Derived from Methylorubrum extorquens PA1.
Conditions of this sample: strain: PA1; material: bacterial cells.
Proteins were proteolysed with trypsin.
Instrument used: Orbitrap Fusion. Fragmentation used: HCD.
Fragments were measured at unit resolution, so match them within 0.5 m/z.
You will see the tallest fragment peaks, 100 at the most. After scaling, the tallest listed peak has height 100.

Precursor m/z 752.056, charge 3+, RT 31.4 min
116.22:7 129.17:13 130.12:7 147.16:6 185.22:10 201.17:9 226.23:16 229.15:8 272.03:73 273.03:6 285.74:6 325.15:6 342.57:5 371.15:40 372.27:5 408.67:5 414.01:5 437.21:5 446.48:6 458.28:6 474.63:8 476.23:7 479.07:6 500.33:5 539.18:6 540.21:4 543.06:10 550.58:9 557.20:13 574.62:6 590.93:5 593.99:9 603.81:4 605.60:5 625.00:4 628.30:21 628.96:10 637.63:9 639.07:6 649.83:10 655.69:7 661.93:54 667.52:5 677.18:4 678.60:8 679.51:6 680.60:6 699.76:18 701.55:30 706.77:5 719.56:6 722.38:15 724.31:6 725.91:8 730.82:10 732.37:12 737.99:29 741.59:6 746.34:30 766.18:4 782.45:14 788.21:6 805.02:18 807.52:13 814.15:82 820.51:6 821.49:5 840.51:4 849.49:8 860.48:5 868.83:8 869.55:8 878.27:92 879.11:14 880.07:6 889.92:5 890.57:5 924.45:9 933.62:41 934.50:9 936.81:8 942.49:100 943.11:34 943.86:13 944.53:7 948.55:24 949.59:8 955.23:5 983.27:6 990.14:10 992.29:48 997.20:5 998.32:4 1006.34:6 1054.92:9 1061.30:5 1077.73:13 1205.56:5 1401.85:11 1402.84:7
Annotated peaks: 147.16 is y1+, 476.23 is y4+, 820.51 is y7+, 948.55 is y9+, 1077.73 is y10+, 1205.56 is y11+, 1401.85 is y13+, 701.55 is y13++, 814.15 is y15++, 543.06 is y15+++, 849.49 is y16++, 878.27 is y17++, 942.49 is y18++, 628.96 is y18+++, 992.29 is y19++, 661.93 is y19+++, 699.76 is y20+++, 272.03 is b2+, 371.15 is b3+, 500.33 is b4+, 557.20 is b5+, 628.30 is b6+, 889.92 is b17++, 990.14 is b19++, 1054.92 is b20++, 129.17 is y1-H2O+, 458.28 is y4-H2O+, 805.02 is y15-H2O++, 933.62 is y18-H2O++ or b9-NH3+, 746.34 is precursor-H2O+++, 372.27 is b3+ iso1, 949.59 is y9+ iso1, 1402.84 is y13+ iso1
Top hit: (+43.01)-DLVEGAPKPVKEGATKDEAEK, probability 75%; something else, probability 25%